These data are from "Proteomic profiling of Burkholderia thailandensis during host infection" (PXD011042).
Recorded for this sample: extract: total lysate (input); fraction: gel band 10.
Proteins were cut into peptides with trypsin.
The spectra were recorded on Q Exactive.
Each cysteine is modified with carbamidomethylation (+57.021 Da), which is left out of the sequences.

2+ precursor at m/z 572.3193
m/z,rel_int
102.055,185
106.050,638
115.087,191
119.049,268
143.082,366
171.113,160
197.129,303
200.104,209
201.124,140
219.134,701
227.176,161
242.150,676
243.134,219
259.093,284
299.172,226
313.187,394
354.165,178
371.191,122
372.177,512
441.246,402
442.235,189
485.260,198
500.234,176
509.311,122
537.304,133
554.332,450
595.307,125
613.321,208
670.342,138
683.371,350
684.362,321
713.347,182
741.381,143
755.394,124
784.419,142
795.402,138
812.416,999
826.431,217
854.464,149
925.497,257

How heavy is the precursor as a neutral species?
Computed: 1142.624 Da. Method: (m/z − 1.00728) × 2.

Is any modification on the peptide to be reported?
No reportable modification.

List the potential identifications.
AAVAQIEELLS [confident, 99%]

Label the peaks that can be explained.
102.06 -> Imm-E | 106.05 -> y1+ | 115.09 -> a2+ | 143.08 -> b2+ | 171.11 -> AV internal | 200.10 -> AQ internal | 201.12 -> y2-H2O+ | 219.13 -> y2+ | 227.18 -> LL internal | 242.15 -> b3+ | 243.13 -> IE internal | 259.09 -> EE internal | 299.17 -> VAQ internal | 313.19 -> b4+ | 354.17 -> IEE-H2O internal | 371.19 -> QIE internal | 372.18 -> IEE internal | 441.25 -> b5+ | 485.26 -> IEEL internal | 500.23 -> QIEE internal | 537.30 -> b6-NH3+ | 554.33 -> b6+ | 683.37 -> b7+ | 784.42 -> a8+ | 812.42 -> b8+ | 925.50 -> b9+

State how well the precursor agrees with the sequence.
The calculated value is m/z 572.3164, and the resulting error is +5.0 ppm.